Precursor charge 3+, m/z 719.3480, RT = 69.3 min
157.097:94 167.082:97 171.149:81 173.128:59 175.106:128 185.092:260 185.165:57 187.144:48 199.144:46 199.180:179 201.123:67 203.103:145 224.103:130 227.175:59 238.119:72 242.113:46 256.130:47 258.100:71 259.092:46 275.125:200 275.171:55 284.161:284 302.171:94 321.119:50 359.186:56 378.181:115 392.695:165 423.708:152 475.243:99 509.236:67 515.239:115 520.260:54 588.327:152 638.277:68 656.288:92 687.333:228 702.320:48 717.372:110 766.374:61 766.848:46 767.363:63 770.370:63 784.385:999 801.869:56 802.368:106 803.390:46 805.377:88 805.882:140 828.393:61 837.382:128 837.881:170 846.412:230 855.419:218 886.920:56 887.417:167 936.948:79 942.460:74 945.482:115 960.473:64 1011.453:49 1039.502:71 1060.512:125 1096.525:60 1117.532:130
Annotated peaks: 203.103: y3++ | 687.333: y6 | 784.385: y7 | 392.695: y7++ | 855.419: y8 | 942.460: y9 | 1039.502: y10 | 520.260: y10++ | 1096.525: y11 | 275.125: b2 | 475.243: b4 | 588.327: b5 | 717.372: b6 | 359.186: b6++ | 846.412: b7 | 423.708: b7++ | 945.482: b8 | 1060.512: b9 | 1117.532: b10 | 766.374: y7-H2O | 767.363: y7-NH3 | 828.393: b7-H2O | 157.097: int(PS-CO) | 167.082: int(PS-H2O) | 173.128: int(SL-CO) | 185.092: int(PS) | 199.180: int(LI-CO) | 201.123: int(SL) | 224.103: int(GPS-H2O) | 227.175: int(LI) | 238.119: int(PSA-H2O) | 242.113: int(GPS) | 256.130: int(PSA) | 259.092: int(EE) | 509.236: int(PPANE) | 638.277: int(PPANEE)
Top hit: HHSLIEEVDGPSAPPANEEK, confident, 99%
Modified residues: none; Calculated mass: 2155.0182 Da; From protein: Innexin-2 (inx-2, Q9U3K5); Residues: 397-416; Measured neutral mass: 2155.022 Da

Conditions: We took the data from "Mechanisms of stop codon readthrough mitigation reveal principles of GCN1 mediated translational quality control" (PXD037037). The study covers Caenorhabditis elegans and Homo sapiens. Proteins were subjected to digestion with trypsin. Instrument: Q Exactive HF; fragmentation: HCD.